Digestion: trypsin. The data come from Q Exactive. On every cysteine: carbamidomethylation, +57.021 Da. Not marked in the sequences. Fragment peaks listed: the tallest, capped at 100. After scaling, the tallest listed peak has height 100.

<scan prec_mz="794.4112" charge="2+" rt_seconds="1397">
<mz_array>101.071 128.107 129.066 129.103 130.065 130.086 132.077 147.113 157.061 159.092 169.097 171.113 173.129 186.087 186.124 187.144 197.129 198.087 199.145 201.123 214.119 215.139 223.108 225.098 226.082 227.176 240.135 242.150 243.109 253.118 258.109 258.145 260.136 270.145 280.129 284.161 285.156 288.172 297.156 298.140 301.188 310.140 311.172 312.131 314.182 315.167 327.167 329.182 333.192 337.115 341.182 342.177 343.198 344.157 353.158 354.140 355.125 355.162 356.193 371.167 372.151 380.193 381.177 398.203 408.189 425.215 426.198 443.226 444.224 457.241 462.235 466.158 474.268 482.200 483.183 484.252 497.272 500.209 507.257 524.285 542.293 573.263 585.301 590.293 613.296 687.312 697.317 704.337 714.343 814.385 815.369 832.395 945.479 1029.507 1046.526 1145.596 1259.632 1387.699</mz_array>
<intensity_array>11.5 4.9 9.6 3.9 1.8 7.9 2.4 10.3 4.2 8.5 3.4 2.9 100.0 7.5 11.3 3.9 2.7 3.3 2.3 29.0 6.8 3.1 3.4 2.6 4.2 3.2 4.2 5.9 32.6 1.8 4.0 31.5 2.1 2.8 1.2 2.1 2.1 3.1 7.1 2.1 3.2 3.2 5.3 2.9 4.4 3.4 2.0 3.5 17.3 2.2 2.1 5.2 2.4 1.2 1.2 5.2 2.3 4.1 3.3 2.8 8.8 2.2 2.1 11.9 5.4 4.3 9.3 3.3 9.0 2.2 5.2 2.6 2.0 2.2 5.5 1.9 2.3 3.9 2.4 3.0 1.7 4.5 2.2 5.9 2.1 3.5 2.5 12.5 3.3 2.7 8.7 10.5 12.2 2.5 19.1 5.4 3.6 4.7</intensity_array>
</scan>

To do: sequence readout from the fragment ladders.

The neutral mass calculated from the precursor m/z 794.4112 and charge 2+ is 1586.808 Da.

y ladder (C-terminus first), start = water + proton (19.018):
y1 147.113: +128.095 = K
y2 333.192: +186.079 = W
y3 462.235: +129.043 = E
y4 590.293: +128.058 = Q
y5 704.337: +114.044 = N
y6 832.395: +128.058 = Q
y7 945.479: +113.084 = L/I
y8 1046.526: +101.047 = T
y9 1145.596: +99.070 = V
y10 1259.632: +114.036 = N
y(n) 1387.699: +128.067 = possibly Q, or A + G
Subtracting the last y ion from MH+: 200.12 = possibly L/I + S, or T + V

The b ions, taken from the N-terminus, build up from a proton (1.007):
b2 201.123: +200.116 = possibly L/I + S, or T + V
b3 258.145: +57.022 = G
b4 329.182: +71.037 = A
b5 443.226: +114.044 = N
b6 542.293: +99.067 = V

That gives <gap 200.116>GANVTLQNQEWK; these steps do not settle the rest. Mass does not tell L from I, so L stands for either.

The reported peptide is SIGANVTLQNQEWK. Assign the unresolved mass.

SI accounts for the 200.116 gap (calc. 200.116).
Its calculated mass is 1586.805 Da, and the precursor gives 1586.808.

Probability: 0.99
Ion assignments: 173.129 (a2), 243.109 (QN internal), 258.145 (b3), 201.123 (b2), 1046.526 (y8), 333.192 (y2), 704.337 (y5), 945.479 (y7), 101.071 (imm Q), 186.124 (NV-CO internal), 832.395 (y6), 147.113 (y1), 129.066 (GA internal), 426.198 (b5-NH3), 444.224 (y3-H2O), 372.151 (NQE internal), 815.369 (y6-NH3), 159.092 (imm W), 130.086 (y1-NH3), 186.087 (AN internal), 297.156 (NVT-H2O internal), 214.119 (NV internal), 590.293 (y4), 242.150 (LQ internal), 1145.596 (y9), 311.172 (b4-H2O), 354.140 (NQE-H2O internal), 342.177 (GANV internal), 462.235 (y3), 1387.699 (y12), 573.263 (y4-NH3), 425.215 (b5-H2O), 240.135 (b3-H2O), 258.109 (QE internal), 129.103 (y1-H2O), 187.144 (TL-CO internal), 500.209 (QNQE internal), 1259.632 (y10), 329.182 (b4), 687.312 (y5-NH3), 315.167 (NVT internal), 443.226 (b5), 356.193 (LQN internal), 301.188 (a4), 215.139 (TL internal), 524.285 (b6-H2O), 171.113 (IG internal), 371.167 (QNQ internal), 814.385 (y6-H2O), 197.129 (TL-H2O internal), 1029.507 (y8-NH3), 343.198 (TLQ internal), 457.241 (TLQN internal), 285.156 (ANV internal), 484.252 (LQNQ internal), 542.293 (b6)